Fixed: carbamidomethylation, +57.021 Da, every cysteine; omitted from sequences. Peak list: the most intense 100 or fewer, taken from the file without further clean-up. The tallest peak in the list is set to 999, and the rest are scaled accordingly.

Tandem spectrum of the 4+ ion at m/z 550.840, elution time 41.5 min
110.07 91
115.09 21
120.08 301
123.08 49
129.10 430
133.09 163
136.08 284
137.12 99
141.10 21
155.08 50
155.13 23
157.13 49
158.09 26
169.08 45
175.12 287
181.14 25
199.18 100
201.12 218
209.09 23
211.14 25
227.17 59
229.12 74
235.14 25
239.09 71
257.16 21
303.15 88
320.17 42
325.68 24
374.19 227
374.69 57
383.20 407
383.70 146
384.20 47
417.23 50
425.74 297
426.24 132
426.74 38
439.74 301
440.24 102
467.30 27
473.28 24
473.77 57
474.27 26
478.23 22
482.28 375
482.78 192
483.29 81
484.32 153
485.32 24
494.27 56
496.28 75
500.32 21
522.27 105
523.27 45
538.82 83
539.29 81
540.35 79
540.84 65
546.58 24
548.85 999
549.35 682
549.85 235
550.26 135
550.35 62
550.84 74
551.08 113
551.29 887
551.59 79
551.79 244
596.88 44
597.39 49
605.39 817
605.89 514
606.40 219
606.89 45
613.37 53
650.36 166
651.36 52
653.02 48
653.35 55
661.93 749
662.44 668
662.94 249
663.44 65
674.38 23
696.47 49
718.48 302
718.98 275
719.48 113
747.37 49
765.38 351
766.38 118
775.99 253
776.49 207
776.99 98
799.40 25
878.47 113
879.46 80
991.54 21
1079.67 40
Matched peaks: 175.12 [y1]; 484.32 [y4]; 696.47 [y6]; 500.32 [y8(2+)]; 548.85 [y9(2+)]; 605.39 [y10(2+)]; 661.93 [y11(2+)]; 718.48 [y12(2+)]; 775.99 [y13(2+)]; 320.17 [b2]; 522.27 [b4]; 650.36 [b5]; 325.68 [b5(2+)]; 765.38 [b6]; 383.20 [b6(2+)]; 878.47 [b7]; 439.74 [b7(2+)]; 496.28 [b8(2+)]; 158.09 [y1-17]; 257.16 [y2-17]; 467.30 [y4-17]; 1079.67 [y9-17]; 596.88 [y10-17(2+)]; 303.15 [b2-17]; 747.37 [b6-18]; 374.19 [b6-18(2+)]; 494.27 [a4]; 546.58 [precursor-17(4+)]; 550.84 [precursor(4+)]; 199.18 [int. II-28]; 201.12 [int. DI-28]; 211.14 [int. LP]; 227.17 [int. II]; 229.12 [int. DI]; 120.08 [immonium F]; 136.08 [immonium Y]; 374.69 [b6-18(2+) iso1]; 383.70 [b6(2+) iso1]; 384.20 [b6(2+) iso2]; 440.24 [b7(2+) iso1]; 485.32 [y4 iso1]; 523.27 [b4 iso1]; 549.35 [y9(2+) iso1]; 549.85 [y9(2+) iso2]; 550.35 [y9(2+) iso3]; 551.08 [precursor(4+) iso1]; 605.89 [y10(2+) iso1]; 606.40 [y10(2+) iso2]; 606.89 [y10(2+) iso3]; 651.36 [b5 iso1]; 662.44 [y11(2+) iso1]; 662.94 [y11(2+) iso2]; 663.44 [y11(2+) iso3]; 718.98 [y12(2+) iso1]; 719.48 [y12(2+) iso2]; 766.38 [b6 iso1]; 776.49 [y13(2+) iso1]; 776.99 [y13(2+) iso2]
Candidate sequences: {"YRTTKDIILPFRVIPLVR": "99%"}
Mods: none
Formula: C104H174N28O24
Matched intensity: 71%
From protein: AP-2 complex subunit mu (AP2M1, Q96CW1)
Precursor neutral mass: 2199.331 Da
Order not fixed by the main ion series: Y1-R2, F11-R12, V13-I14, P15-V17

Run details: The origin of the sample is Homo sapiens. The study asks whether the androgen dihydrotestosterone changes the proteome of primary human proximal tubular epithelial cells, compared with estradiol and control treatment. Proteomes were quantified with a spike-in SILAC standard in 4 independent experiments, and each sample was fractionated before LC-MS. Sample conditions: material: primary proximal tubular epithelial cells; method: SILAC spike-in (heavy reference), Q Exactive. Fragmentation | HCD.